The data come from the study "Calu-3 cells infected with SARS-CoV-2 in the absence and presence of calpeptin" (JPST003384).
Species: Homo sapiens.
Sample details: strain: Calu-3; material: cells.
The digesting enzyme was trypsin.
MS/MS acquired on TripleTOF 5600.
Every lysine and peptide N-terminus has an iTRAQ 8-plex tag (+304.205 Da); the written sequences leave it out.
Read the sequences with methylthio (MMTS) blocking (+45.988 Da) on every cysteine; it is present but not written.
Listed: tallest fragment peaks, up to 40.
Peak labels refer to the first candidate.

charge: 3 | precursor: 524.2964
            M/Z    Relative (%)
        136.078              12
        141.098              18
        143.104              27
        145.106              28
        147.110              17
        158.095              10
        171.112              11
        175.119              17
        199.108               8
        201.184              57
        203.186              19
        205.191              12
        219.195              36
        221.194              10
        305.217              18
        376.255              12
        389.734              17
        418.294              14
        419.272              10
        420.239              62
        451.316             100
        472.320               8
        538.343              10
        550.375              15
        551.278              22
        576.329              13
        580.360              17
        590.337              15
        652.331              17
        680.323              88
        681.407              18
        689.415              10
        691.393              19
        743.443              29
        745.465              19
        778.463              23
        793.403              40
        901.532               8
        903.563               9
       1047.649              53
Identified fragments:
451.316 → y1
580.360 → y2
681.407 → y3
778.463 → y4
389.734 → y4²⁺
420.239 → b1
551.278 → b2
680.323 → b3
793.403 → b4
652.331 → a3
171.112 → internal PT-CO
199.108 → internal PT
Top candidate: DMELPTEK - 0.90
Monoisotopic mass: 1569.8534 Da
Mass error: +8.9 ppm
Share of listed intensity explained: 45%
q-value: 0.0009
Protein: Microtubule-associated protein 4 (MAP4, P27816)
Residues: 305-312
Measured neutral mass: 1569.867 Da